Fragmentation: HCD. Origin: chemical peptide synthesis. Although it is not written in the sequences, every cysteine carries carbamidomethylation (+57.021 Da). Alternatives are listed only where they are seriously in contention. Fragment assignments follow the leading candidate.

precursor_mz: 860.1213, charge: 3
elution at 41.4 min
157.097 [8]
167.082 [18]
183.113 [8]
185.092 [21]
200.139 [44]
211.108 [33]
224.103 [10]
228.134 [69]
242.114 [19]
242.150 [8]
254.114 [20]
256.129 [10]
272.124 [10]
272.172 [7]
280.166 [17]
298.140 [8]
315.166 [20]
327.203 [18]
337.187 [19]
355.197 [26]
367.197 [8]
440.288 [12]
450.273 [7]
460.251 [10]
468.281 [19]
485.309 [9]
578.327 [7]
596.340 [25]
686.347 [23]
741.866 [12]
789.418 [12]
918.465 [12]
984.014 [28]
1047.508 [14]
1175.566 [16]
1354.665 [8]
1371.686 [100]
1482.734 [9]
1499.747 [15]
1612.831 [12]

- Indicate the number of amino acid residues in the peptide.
  The peptide is 24 residues long.

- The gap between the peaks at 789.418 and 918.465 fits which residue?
  The gap is 129.047, which matches glutamate (E), residue mass 129.043.

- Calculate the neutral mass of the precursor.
  M = (m/z − 1.00728) × 3 = 2577.342 Da.

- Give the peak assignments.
    1371.686 y12
  228.134 b2
  200.139 a2
  211.108 b2-NH3
  984.014 y18(2+)
  355.197 internal SLPG
  596.340 internal PGSILQ
  686.347 y12(2+)
  185.092 internal SP
  315.166 b3
  254.114 internal SPS-H2O
  468.281 internal PGSIL
  242.114 internal PGS
  167.082 internal SP-H2O
  1175.566 y10
  1499.747 y13
  1047.508 y9
  918.465 y8
  741.866 y13-NH3(2+)
  1612.831 y14
  789.418 y7
  224.103 internal PGS-H2O
  272.124 internal SPS
  460.251 y4
  157.097 internal SP-CO
  1354.665 y12-NH3
  242.150 internal LQ
  298.140 b3-NH3
  272.172 y2

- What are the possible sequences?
  NLSPSLPGSILQPVQEENSKTSPR
Certainty: almost certain
Other contenders: -

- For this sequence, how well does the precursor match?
  The error is +0.9 ppm relative to the theoretical m/z of 860.1206.

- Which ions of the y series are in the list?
  y2, y4, y7, y8, y9, y10, y12, y13, y14 and y18.